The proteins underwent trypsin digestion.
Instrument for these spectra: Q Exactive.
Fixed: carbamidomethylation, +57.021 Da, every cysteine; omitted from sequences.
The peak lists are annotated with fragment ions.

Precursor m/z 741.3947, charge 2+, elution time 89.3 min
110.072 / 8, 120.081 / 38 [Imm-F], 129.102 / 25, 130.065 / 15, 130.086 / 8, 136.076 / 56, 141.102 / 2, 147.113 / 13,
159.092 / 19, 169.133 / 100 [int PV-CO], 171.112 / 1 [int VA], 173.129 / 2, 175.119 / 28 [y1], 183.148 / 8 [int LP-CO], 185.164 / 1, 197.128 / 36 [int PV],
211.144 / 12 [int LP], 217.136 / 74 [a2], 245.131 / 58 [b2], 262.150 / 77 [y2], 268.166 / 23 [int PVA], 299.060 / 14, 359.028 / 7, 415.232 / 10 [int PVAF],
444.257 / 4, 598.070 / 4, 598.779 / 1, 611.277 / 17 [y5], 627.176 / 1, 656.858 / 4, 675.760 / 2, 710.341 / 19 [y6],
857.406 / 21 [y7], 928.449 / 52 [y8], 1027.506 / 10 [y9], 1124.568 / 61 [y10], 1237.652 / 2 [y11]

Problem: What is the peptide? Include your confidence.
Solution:
  LMLPVAFVSFDSR | near certain

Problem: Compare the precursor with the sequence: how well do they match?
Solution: The error is 0.0 ppm, given a calculated m/z of 741.3947.